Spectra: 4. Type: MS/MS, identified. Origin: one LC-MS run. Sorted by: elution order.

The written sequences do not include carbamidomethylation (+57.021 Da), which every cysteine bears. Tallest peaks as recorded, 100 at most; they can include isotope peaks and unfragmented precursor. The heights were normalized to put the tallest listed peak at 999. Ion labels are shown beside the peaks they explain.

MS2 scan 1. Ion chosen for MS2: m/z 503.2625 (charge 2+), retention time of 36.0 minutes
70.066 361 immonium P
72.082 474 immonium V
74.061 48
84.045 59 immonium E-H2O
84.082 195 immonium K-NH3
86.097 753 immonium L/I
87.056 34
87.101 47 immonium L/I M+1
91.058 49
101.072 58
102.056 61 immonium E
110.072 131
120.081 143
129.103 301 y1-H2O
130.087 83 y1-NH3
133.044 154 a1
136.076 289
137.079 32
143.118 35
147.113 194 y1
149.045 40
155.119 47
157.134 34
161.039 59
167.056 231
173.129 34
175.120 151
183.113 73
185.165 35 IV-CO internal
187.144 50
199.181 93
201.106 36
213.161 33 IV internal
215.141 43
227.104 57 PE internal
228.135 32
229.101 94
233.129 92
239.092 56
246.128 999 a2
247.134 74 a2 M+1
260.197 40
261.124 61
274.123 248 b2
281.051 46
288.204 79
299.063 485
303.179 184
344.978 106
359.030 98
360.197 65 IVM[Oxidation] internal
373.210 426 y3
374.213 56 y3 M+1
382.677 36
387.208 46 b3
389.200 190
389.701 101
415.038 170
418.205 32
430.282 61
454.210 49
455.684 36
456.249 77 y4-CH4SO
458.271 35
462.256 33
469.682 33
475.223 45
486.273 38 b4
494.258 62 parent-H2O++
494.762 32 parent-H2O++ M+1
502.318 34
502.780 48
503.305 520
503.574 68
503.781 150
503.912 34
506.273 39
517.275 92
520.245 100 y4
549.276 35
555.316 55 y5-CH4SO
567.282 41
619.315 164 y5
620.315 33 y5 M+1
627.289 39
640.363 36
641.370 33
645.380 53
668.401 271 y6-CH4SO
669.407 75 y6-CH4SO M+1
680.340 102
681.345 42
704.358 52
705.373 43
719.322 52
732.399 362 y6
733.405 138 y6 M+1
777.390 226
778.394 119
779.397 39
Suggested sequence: CIIVM[Oxidation]PEK (99%)
Theoretical neutral mass: 1004.5035 Da; Precursor mass error: +6.9 ppm; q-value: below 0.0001; Protein: Cystathionine beta-synthase (CBS, P35520); Residues: 165-172; Precursor neutral mass: 1004.510 Da

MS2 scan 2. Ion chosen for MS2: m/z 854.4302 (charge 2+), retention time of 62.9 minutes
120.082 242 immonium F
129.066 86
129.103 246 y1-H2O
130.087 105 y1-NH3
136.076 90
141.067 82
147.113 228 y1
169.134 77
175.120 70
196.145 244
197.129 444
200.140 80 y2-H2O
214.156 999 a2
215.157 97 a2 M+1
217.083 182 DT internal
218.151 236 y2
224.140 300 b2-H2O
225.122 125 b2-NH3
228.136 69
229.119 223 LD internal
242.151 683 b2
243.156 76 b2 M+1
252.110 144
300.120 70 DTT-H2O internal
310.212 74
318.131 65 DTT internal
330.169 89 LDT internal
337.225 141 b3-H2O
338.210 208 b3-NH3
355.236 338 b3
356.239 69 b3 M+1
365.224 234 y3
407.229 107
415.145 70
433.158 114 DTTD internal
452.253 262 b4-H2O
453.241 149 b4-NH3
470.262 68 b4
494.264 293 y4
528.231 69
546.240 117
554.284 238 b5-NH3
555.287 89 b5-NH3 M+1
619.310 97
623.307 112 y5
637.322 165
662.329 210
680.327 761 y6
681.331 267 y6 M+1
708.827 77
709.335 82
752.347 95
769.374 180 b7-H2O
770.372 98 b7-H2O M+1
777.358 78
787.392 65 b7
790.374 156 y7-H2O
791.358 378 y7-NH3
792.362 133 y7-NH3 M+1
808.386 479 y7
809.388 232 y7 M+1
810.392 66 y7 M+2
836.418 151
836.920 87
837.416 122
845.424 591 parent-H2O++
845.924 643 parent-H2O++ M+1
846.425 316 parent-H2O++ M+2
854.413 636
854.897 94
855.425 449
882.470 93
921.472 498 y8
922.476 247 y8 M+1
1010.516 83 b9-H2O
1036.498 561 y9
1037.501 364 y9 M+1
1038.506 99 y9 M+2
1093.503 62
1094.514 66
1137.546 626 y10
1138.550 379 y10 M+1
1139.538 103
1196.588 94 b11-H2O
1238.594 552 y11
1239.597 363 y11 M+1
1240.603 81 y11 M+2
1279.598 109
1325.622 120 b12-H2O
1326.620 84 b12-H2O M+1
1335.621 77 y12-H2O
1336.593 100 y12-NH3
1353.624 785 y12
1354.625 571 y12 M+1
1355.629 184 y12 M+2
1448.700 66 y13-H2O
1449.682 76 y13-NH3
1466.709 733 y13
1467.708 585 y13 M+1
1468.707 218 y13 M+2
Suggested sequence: QLLDTTDIQGEEFAK (99%)
Theoretical neutral mass: 1706.8363 Da; Precursor mass error: +5.6 ppm; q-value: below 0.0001; Protein: Receptor-interacting serine/threonine-protein kinase 2 (RIPK2, O43353); Residues: 489-503; Precursor neutral mass: 1706.846 Da

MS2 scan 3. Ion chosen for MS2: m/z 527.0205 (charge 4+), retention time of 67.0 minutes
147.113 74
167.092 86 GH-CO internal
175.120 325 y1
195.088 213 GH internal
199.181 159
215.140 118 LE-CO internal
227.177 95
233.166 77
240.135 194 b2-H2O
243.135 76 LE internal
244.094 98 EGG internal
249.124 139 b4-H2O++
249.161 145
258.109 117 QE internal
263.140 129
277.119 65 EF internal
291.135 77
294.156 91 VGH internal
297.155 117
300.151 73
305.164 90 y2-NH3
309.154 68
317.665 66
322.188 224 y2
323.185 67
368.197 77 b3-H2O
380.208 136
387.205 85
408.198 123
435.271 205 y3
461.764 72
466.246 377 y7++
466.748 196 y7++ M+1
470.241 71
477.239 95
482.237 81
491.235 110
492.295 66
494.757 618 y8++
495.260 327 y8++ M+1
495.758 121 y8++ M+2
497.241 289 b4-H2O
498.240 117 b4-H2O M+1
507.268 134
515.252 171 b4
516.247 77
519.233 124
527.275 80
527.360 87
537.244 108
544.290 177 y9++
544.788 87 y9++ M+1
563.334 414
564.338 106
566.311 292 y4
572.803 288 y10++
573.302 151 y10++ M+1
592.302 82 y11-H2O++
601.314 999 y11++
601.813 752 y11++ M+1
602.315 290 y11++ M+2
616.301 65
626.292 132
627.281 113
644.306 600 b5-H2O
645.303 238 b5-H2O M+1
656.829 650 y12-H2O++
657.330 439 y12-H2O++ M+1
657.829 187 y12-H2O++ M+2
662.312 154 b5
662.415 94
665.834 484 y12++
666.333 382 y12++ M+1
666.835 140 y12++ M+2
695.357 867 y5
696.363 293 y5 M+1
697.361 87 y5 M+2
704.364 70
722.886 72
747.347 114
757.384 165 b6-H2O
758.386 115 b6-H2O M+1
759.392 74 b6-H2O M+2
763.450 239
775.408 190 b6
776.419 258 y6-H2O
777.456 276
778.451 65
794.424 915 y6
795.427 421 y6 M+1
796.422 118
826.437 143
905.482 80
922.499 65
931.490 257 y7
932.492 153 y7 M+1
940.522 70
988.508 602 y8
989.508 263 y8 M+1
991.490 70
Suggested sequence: EKQEFLEGGVGHVEMLFR (99%)
Theoretical neutral mass: 2104.0412 Da; Precursor mass error: +5.6 ppm; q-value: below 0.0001; Protein: WD repeat domain phosphoinositide-interacting protein 3 (WDR45B, Q5MNZ6); Residues: 45-62; Precursor neutral mass: 2104.053 Da

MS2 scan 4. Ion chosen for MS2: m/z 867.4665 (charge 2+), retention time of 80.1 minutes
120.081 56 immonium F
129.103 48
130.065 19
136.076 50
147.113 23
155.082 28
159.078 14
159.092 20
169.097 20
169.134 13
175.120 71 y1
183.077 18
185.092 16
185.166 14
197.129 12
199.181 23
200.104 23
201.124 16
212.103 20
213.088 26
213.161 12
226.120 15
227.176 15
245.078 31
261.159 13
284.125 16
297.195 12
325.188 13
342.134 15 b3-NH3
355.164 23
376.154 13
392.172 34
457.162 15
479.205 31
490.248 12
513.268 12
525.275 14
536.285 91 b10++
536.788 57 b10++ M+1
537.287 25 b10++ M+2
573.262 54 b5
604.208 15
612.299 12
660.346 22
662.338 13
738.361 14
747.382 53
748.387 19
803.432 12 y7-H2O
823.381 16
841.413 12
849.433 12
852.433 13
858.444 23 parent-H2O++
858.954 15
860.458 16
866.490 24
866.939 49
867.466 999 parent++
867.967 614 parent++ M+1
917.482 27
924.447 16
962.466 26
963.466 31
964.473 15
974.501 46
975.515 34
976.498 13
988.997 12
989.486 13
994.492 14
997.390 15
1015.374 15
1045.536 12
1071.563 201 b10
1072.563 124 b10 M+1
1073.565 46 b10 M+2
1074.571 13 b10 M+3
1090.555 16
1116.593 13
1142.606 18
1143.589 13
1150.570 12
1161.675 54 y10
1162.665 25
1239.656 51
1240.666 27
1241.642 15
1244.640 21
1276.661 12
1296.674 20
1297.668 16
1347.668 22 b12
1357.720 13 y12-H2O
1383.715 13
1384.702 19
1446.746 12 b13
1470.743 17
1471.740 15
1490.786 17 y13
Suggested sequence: SRDVDLVQSAFEVLR (99%)
Theoretical neutral mass: 1732.9108 Da; Precursor mass error: +4.4 ppm; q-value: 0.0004; Protein: Folliculin (FLCN, Q8NFG4); Residues: 378-392; Precursor neutral mass: 1732.918 Da

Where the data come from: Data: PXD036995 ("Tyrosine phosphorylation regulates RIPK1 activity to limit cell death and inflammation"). Derived from Homo sapiens. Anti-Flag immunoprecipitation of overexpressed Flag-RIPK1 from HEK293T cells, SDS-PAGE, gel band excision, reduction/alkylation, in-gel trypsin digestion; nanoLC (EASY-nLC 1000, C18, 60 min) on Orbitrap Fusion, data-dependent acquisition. Experimental condition: strain: HEK293T; material: cells; genotype: overexpression of Flag-tagged human RIPK1; treatment: anti-Flag pull-down of Flag-RIPK1; extract: anti-Flag immunoprecipitate, in-gel tryptic digest. Protease used: trypsin. Precursors were fragmented using HCD; instrument: Orbitrap Fusion.